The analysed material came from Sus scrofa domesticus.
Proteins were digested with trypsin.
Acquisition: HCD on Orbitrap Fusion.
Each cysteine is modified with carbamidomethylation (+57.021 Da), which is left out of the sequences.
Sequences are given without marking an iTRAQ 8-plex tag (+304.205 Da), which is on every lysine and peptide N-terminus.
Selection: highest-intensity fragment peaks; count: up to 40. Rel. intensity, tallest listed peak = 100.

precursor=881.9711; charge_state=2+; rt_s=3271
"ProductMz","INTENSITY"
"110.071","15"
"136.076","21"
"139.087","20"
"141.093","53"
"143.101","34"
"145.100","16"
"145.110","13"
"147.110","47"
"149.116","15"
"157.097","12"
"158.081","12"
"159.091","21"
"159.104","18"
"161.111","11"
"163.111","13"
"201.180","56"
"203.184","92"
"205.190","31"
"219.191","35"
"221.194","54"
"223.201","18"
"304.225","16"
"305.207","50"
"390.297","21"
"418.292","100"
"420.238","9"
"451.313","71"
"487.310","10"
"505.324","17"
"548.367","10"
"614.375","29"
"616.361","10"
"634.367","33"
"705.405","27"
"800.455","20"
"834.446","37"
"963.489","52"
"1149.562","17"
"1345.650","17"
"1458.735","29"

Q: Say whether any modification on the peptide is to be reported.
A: Nope.

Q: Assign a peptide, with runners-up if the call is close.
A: ISEAEEWYK (confidence 99%)

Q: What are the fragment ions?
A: 451.31 = y1+, 614.38 = y2+, 800.46 = y3+, 1345.65 = y8+, 418.29 = b1+, 505.32 = b2+, 634.37 = b3+, 705.41 = b4+, 834.45 = b5+, 963.49 = b6+, 1149.56 = b7+, 487.31 = b2-H2O+, 616.36 = b3-H2O+, 390.30 = a1+, 136.08 = imm. Y, 159.09 = imm. W

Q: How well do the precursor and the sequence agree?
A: The error is -6.9 ppm, given a calculated m/z of 881.9772.

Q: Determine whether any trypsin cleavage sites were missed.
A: None.